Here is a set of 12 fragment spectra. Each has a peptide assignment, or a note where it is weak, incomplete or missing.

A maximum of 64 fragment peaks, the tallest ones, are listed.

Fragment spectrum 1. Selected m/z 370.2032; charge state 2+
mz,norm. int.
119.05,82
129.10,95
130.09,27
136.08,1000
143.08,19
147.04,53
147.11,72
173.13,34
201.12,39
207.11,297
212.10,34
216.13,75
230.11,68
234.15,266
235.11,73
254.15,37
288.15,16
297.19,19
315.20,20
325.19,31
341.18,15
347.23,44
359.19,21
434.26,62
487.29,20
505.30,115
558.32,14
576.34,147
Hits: {"YAASISK": "confident, 99%"}
Monoisotopic mass: 738.3912 Da
Precursor mass error: +0.9 ppm
Share of listed intensity explained: 91%
Observed mass: 738.392 Da
Interpreted peaks:
- 147.11: y1
- 234.15: y2
- 347.23: y3
- 434.26: y4
- 505.30: y5
- 576.34: y6
- 235.11: b2
- 129.10: y1-H2O
- 130.09: y1-NH3
- 216.13: y2-H2O
- 487.29: y5-H2O
- 558.32: y6-H2O
- 207.11: a2
- 143.08: internal AA
- 173.13: internal SI-CO
- 201.12: internal SI
- 212.10: internal AAS-H2O
- 230.11: internal AAS
- 288.15: internal SIS
- 359.19: internal ASIS
- 136.08: immonium Y

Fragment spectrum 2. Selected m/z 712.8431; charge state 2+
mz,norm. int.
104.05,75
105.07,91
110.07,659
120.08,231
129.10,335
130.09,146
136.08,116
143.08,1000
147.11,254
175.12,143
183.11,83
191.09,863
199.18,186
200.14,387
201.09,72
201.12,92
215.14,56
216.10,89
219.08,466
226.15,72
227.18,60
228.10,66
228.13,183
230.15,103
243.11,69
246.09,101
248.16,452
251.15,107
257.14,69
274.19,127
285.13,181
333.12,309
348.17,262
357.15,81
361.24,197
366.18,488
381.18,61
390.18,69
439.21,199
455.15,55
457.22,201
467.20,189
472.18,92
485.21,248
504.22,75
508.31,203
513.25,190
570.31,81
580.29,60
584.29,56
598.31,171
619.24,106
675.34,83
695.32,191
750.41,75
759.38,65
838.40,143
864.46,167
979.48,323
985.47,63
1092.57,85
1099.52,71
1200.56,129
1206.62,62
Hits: {"SMNLDNNQFITK": "confident, 99%"}
Monoisotopic mass: 1423.6766 Da
Precursor mass error: -3.4 ppm
Share of listed intensity explained: 40%
Observed mass: 1423.672 Da
Interpreted peaks:
- 147.11: y1
- 248.16: y2
- 361.24: y3
- 508.31: y4
- 750.41: y6
- 864.46: y7
- 979.48: y8
- 1092.57: y9
- 1206.62: y10
- 219.08: b2
- 333.12: b3
- 129.10: y1-H2O
- 130.09: y1-NH3
- 230.15: y2-H2O
- 191.09: a2
- 357.15: internal NNQ
- 390.18: internal NQF
- 472.18: internal DNNQ
- 504.22: internal NNQF
- 104.05: immonium M
- 120.08: immonium F

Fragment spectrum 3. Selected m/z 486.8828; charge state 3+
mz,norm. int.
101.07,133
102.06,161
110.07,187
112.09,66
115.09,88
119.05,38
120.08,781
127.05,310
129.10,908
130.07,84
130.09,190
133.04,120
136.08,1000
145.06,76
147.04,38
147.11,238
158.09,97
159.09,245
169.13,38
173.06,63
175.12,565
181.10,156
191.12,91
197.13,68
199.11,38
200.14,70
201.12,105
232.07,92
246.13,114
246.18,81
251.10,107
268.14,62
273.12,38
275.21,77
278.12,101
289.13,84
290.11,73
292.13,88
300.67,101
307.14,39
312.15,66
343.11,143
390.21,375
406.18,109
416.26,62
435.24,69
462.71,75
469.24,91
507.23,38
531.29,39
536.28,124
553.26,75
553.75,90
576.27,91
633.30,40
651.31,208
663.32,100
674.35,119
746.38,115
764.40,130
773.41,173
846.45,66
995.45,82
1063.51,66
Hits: {"GDYQAC(cam)IDTC(cam)KK": "confident, 99%"}
Monoisotopic mass: 1457.6279 Da
Precursor mass error: -0.9 ppm
Share of listed intensity explained: 40%
Observed mass: 1457.627 Da
Interpreted peaks:
- 147.11: y1
- 275.21: y2
- 435.24: y3
- 536.28: y4
- 651.31: y5
- 764.40: y6
- 462.71: y7++
- 995.45: y8
- 173.06: b2
- 129.10: y1-H2O
- 130.09: y1-NH3
- 633.30: y5-H2O
- 746.38: y6-H2O
- 553.26: y9-H2O++
- 553.75: y9-NH3++
- 145.06: a2
- 101.07: immonium Q
- 133.04: immonium C(cam)
- 136.08: immonium Y

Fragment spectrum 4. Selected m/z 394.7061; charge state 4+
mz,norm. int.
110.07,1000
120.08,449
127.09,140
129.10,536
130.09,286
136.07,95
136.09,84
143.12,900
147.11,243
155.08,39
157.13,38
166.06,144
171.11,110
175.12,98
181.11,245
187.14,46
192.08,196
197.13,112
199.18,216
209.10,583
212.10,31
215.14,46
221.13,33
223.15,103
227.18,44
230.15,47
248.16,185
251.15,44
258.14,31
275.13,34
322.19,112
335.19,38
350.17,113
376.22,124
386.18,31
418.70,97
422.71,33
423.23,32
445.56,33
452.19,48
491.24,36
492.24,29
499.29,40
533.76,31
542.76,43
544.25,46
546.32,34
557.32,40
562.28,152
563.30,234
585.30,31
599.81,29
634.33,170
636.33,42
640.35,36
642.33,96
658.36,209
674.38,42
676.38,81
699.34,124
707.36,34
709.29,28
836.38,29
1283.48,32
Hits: {"GIAHITFHHADGATK": "confident, 99%"}
Monoisotopic mass: 1574.7954 Da
Precursor mass error: -0.1 ppm
Share of listed intensity explained: 70%
Observed mass: 1574.795 Da
Interpreted peaks:
- 147.11: y1
- 248.16: y2
- 376.22: y4
- 491.24: y5
- 562.28: y6
- 699.34: y7
- 350.17: y7++
- 418.70: y8++
- 492.24: y9++
- 542.76: y10++
- 445.56: y12+++
- 171.11: b2
- 129.10: y1-H2O
- 130.09: y1-NH3
- 230.15: y2-H2O
- 533.76: y10-H2O++
- 143.12: a2
- 181.11: internal AH-CO
- 187.14: internal IT-CO
- 197.13: internal IT-H2O
- 209.10: internal AH
- 215.14: internal IT
- 223.15: internal HI-CO
- 251.15: internal HI
- 275.13: internal HH
- 322.19: internal IAH
- 386.18: internal TFH
- 423.23: internal AHIT
- 110.07: immonium H
- 120.08: immonium F

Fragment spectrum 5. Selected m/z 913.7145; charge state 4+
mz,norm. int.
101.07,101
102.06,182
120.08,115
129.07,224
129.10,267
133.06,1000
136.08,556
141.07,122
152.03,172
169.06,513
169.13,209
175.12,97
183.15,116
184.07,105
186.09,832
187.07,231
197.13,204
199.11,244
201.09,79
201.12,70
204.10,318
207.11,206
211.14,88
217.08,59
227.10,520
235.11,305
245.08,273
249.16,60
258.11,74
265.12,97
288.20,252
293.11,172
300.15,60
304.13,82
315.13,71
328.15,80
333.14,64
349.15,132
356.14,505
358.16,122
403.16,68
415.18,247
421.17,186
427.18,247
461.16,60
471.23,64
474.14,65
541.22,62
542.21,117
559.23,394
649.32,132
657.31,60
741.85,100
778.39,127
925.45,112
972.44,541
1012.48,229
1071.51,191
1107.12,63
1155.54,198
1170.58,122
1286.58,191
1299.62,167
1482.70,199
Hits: {"GQYEQYLAELKPLREELGITLKEDLYPEEAN": "tentative, 60%"}
Observed mass: 3650.829 Da
Interpreted peaks:
- 133.06: y1
- 204.10: y2
- 333.14: y3
- 559.23: y5
- 186.09: b2
- 349.15: b3
- 187.07: y2-NH3
- 315.13: y3-H2O
- 541.22: y5-H2O
- 542.21: y5-NH3
- 169.06: b2-NH3
- 461.16: b4-NH3
- 300.15: internal ELG
- 356.14: internal PEE
- 358.16: internal EDL
- 403.16: internal QYE-H2O
- 421.17: internal QYE
- 427.18: internal PEEA
- 101.07: immonium Q
- 102.06: immonium E
- 136.08: immonium Y

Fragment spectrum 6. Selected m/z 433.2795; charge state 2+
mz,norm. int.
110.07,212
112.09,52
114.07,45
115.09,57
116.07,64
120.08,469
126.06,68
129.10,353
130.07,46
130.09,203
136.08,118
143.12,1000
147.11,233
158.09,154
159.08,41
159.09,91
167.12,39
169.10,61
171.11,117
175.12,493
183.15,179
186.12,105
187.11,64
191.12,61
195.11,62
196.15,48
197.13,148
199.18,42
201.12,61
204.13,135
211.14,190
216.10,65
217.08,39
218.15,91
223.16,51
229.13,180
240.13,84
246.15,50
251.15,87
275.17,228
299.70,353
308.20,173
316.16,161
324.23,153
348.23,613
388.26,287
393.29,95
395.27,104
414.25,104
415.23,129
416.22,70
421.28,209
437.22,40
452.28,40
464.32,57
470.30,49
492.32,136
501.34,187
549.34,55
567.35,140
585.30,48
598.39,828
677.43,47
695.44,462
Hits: {"GIPPLLAGK": "confident, 99%"}
Monoisotopic mass: 864.5433 Da
Precursor mass error: +1.3 ppm
Share of listed intensity explained: 61%
Observed mass: 864.544 Da
Interpreted peaks:
- 147.11: y1
- 204.13: y2
- 275.17: y3
- 388.26: y4
- 501.34: y5
- 598.39: y6
- 299.70: y6++
- 695.44: y7
- 348.23: y7++
- 171.11: b2
- 129.10: y1-H2O
- 130.09: y1-NH3
- 186.12: y2-H2O
- 187.11: y2-NH3
- 143.12: a2
- 167.12: internal PP-CO
- 183.15: internal IP-CO
- 195.11: internal PP
- 211.14: internal IP
- 308.20: internal IPP
- 324.23: internal PLL
- 395.27: internal PLLA
- 421.28: internal IPPL
- 452.28: internal PLLAG

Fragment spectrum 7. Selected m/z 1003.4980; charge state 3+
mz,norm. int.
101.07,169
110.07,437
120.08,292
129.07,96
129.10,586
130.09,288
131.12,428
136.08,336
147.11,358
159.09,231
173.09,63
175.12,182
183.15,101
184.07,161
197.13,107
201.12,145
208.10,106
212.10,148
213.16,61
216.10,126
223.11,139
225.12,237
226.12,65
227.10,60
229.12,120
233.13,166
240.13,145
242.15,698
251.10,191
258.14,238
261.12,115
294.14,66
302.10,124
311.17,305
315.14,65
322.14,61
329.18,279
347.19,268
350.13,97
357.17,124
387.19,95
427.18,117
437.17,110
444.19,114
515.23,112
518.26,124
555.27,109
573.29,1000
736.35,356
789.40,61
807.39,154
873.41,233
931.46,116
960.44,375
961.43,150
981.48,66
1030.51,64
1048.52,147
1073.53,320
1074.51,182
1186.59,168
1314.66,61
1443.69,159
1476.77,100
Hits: {"LQSYADLKEPYSAVEQILSHYPEAEK": "confident, 99%"}
Monoisotopic mass: 3007.4815 Da
Precursor mass error: -3.1 ppm
Share of listed intensity explained: 72%
Observed mass: 3007.472 Da
Interpreted peaks:
- 147.11: y1
- 347.19: y3
- 573.29: y5
- 736.35: y6
- 873.41: y7
- 960.44: y8
- 1073.53: y9
- 1186.59: y10
- 1314.66: y11
- 1443.69: y12
- 242.15: b2
- 329.18: b3
- 1048.52: b9
- 129.10: y1-H2O
- 130.09: y1-NH3
- 258.14: y2-H2O
- 555.27: y5-H2O
- 225.12: b2-NH3
- 311.17: b3-H2O
- 1030.51: b9-H2O
- 201.12: internal LS
- 216.10: internal QS
- 223.11: internal SY-CO
- 227.10: internal EP
- 229.12: internal DL
- 233.13: internal PY-CO
- 251.10: internal SY
- 261.12: internal PY
- 322.14: internal SYA
- 350.13: internal YAD
- 357.17: internal VEQ
- 387.19: internal SAVE
- 427.18: internal PEAE
- 437.17: internal SYAD
- 518.26: internal KEPY
- 101.07: immonium Q
- 110.07: immonium H
- 136.08: immonium Y

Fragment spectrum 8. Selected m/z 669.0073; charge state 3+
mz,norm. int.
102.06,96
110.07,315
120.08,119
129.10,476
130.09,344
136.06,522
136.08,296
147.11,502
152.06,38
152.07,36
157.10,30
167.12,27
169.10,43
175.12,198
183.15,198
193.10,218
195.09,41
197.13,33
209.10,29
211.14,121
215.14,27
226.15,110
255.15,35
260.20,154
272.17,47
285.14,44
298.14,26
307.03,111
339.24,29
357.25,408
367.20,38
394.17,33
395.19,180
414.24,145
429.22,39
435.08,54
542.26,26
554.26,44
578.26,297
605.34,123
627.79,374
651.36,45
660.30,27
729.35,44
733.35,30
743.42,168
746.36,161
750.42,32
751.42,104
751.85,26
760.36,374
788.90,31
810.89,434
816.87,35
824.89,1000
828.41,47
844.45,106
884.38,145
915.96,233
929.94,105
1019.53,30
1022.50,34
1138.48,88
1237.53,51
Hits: {"AGSGRPENDRDVPPAEPLK": "fairly confident, 90%"}
Monoisotopic mass: 2004.0025 Da
Precursor mass error: -1.2 ppm
Share of listed intensity explained: 54%
Observed mass: 2004.000 Da
Interpreted peaks:
- 147.11: y1
- 260.20: y2
- 357.25: y3
- 751.42: y7
- 788.90: y14++
- 429.22: b5
- 884.38: b9
- 578.26: b11++
- 627.79: b12++
- 760.36: b15++
- 824.89: b16++
- 129.10: y1-H2O
- 130.09: y1-NH3
- 339.24: y3-H2O
- 1138.48: b11-NH3
- 751.85: b15-NH3++
- 169.10: internal PA
- 183.15: internal PL-CO
- 197.13: internal VP
- 211.14: internal PL
- 298.14: internal PAE
- 395.19: internal PPAE
- 102.06: immonium E

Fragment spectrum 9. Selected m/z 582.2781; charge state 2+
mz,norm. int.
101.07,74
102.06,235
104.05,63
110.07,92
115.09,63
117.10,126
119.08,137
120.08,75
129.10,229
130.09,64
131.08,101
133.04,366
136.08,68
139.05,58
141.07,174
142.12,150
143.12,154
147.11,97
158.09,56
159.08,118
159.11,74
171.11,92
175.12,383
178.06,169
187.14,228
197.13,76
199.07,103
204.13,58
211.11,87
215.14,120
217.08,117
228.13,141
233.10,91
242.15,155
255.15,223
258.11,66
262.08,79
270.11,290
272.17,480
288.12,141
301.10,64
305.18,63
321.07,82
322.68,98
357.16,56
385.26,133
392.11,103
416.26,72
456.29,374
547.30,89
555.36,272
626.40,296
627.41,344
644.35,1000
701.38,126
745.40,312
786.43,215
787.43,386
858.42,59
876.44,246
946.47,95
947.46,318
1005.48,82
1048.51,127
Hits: {"ASEMTPMLQR": "confident, 99%"}
Monoisotopic mass: 1162.5475 Da
Precursor mass error: -5.0 ppm
Share of listed intensity explained: 33%
Observed mass: 1162.542 Da
Interpreted peaks:
- 175.12: y1
- 416.26: y3
- 547.30: y4
- 644.35: y5
- 322.68: y5++
- 745.40: y6
- 876.44: y7
- 1005.48: y8
- 159.08: b2
- 288.12: b3
- 158.09: y1-NH3
- 141.07: b2-H2O
- 270.11: b3-H2O
- 131.08: a2
- 101.07: immonium Q
- 102.06: immonium E
- 104.05: immonium M

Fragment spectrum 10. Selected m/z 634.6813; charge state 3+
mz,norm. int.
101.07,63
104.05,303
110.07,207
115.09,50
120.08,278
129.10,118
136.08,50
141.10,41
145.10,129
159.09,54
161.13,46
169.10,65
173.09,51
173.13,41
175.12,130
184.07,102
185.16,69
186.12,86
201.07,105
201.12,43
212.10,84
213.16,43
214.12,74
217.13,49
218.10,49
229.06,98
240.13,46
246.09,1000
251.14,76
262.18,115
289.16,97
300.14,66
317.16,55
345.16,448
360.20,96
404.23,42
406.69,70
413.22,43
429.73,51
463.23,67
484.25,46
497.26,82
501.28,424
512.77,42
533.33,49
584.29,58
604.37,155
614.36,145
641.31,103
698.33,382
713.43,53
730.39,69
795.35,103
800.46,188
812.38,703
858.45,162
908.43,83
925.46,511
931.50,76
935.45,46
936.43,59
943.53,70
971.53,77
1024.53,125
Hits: {"ISRPFEQLMSVLPAASR": "confident, 99%"}
Monoisotopic mass: 1901.0193 Da
Precursor mass error: +1.5 ppm
Share of listed intensity explained: 28%
Observed mass: 1901.022 Da
Interpreted peaks:
- 175.12: y1
- 404.23: y4
- 501.28: y5
- 251.14: y5++
- 614.36: y6
- 713.43: y7
- 800.46: y8
- 931.50: y9
- 201.12: b2
- 730.39: b6
- 858.45: b7
- 429.73: b7++
- 971.53: b8
- 484.25: y5-NH3
- 173.13: a2
- 943.53: a8
- 240.13: internal PAA
- 101.07: immonium Q
- 104.05: immonium M
- 120.08: immonium F

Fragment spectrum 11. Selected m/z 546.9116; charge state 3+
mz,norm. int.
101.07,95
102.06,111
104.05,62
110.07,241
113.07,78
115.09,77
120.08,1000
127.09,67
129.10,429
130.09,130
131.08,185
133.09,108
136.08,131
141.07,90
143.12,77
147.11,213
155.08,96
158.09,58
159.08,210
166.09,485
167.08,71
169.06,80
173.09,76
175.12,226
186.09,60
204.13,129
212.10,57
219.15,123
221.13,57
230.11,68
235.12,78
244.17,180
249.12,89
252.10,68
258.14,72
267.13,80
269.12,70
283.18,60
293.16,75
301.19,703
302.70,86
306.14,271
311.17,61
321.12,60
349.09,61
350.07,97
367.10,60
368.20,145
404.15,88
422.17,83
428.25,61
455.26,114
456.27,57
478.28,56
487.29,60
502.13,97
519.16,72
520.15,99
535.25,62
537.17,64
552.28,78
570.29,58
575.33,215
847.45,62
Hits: {"QGT(ph)STLVGT(ph)FSVPGK": "tentative, 45%", "QGTS(ph)TLVGT(ph)FSVPGK": "doubtful, 15%", "QGTST(ph)LVGT(ph)FSVPGK": "doubtful, 10%", "QGT(ph)S(ph)TLVGTFSVPGK": "doubtful, 10%"}
Positional isomers that this scan does not fully resolve.
Observed mass: 1637.713 Da
Interpreted peaks (first sequence):
- 147.11: y1
- 204.13: y2
- 301.19: y3
- 487.29: y5
- 186.09: b2
- 367.10: b3
- 129.10: y1-H2O
- 130.09: y1-NH3
- 283.18: y3-H2O
- 169.06: b2-NH3
- 269.12: b3-H3PO4
- 349.09: b3-H2O
- 350.07: b3-NH3
- 537.17: b5-H2O
- 570.29: b6-H3PO4
- 101.07: a1
- 158.09: a2
- 120.08: immonium F

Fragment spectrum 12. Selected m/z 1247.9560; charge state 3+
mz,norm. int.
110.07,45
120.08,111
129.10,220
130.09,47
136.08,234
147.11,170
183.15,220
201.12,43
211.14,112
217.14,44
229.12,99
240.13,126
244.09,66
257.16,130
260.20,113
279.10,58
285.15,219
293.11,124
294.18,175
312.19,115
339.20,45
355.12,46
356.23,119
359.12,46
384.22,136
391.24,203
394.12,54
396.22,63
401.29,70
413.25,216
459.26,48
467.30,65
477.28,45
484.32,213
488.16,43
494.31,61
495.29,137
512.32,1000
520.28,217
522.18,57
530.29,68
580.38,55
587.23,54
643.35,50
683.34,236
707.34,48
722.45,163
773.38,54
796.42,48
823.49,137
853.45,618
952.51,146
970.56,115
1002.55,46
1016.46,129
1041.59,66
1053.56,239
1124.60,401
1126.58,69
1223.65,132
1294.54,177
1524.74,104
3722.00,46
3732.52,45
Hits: {"KQGVVPLTFANEQDYDLIDAGDEVATVGLYEMLK": "confident, 98%"}
Monoisotopic mass: 3740.8495 Da
Precursor mass error: -0.9 ppm
Share of listed intensity explained: 85%
Observed mass: 3740.846 Da
Interpreted peaks:
- 147.11: y1
- 260.20: y2
- 391.24: y3
- 520.28: y4
- 683.34: y5
- 796.42: y6
- 853.45: y7
- 952.51: y8
- 1053.56: y9
- 1124.60: y10
- 1223.65: y11
- 1524.74: y14
- 257.16: b2
- 413.25: b4
- 512.32: b5
- 722.45: b7
- 823.49: b8
- 970.56: b9
- 129.10: y1-H2O
- 130.09: y1-NH3
- 240.13: b2-NH3
- 120.08: b2-H2O++
- 396.22: b4-NH3
- 494.31: b5-H2O
- 495.29: b5-NH3
- 477.28: b9-NH3++
- 484.32: a5
- 183.15: internal PL-CO
- 201.12: internal TV
- 211.14: internal PL
- 229.12: internal DL
- 244.09: internal NE
- 279.10: internal DY
- 285.15: internal QGV
- 293.11: internal YE
- 294.18: internal PLT-H2O
- 312.19: internal PLT
- 359.12: internal DAGD
- 384.22: internal QGVV
- 394.12: internal DYD
- 459.26: internal PLTF
- 522.18: internal QDYD
- 530.29: internal PLTFA
- 136.08: immonium Y

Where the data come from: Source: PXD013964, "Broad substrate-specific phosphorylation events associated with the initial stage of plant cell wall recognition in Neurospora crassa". Species: Neurospora crassa. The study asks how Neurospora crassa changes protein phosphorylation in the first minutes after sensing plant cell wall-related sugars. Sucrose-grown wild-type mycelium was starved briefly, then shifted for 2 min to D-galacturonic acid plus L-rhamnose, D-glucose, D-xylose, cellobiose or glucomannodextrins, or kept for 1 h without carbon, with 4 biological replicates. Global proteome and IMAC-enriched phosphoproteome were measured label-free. For digestion, trypsin was used. Measurements were performed with Q Exactive as the instrument.